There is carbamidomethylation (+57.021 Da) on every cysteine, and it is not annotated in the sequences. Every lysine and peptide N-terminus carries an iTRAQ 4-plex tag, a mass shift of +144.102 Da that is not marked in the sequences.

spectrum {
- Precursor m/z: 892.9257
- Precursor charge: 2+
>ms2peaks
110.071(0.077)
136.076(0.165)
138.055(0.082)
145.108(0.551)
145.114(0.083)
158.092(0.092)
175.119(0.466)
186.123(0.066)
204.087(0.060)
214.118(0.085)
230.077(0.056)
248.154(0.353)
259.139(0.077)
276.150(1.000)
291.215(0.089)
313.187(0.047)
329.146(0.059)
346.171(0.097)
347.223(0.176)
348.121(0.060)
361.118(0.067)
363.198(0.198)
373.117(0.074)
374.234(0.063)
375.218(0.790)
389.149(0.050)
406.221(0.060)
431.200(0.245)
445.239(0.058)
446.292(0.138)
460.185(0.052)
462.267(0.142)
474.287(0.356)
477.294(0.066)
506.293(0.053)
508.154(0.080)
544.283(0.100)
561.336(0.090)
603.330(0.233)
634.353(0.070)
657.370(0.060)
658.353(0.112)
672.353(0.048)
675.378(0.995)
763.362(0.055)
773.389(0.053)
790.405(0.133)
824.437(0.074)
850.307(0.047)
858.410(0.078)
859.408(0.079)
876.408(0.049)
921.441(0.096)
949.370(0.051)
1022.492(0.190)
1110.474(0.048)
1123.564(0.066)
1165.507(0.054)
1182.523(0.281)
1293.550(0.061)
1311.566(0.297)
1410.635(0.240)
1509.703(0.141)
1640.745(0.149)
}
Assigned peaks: 175.119 y1 +R; 363.198 y3 +ST; 462.267 y4 +V; 561.336 y5 +V; 675.378 y6 +N; 790.405 y7 +N[Deamidated]; 921.441 y8 +M; 1022.492 y9 +T; 1182.523 y10 +C; 1311.566 y11 +E; 1410.635 y12 +V; 276.150 b1 +M; 375.218 b2 +V; 474.287 b3 +V; 603.330 b4 +E; 763.362 b5 +C; 1110.474 b8 +TMN[Deamidated]; 158.092 y1-NH3; 259.139 y2-NH3; 346.171 y3-NH3; 445.239 y4-NH3; 657.370 y6-H2O; 658.353 y6-NH3; 1165.507 y10-NH3; 1293.550 y11-H2O; 248.154 a1; 347.223 a2; 446.292 a3; 186.123 int. NV-CO; 214.118 int. NV; 230.077 int. N[Deamidated]N; 313.187 int. NVV; 329.146 int. N[Deamidated]NV; 348.121 int. TMN[Deamidated]; 361.118 int. MN[Deamidated]N; 389.149 int. VEC; 460.185 int. MN[Deamidated]NV; 508.154 int. CTMN[Deamidated]; 145.108 cleaved tag
Plausible peptides:
1. MVVECTMN[Deamidated]NVVSTR 0.99
Molecular formula: C69[13C]3H125N20[15N]O25S3
Theoretical neutral mass: 1783.8389 Da
Share of listed intensity explained: 79%
Source protein: Fatty acid-binding protein 9 (Fabp9, O08716)
Species: Mus musculus

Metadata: The sample was obtained from Mus musculus. Enzyme: trypsin. Spectra from Q Exactive.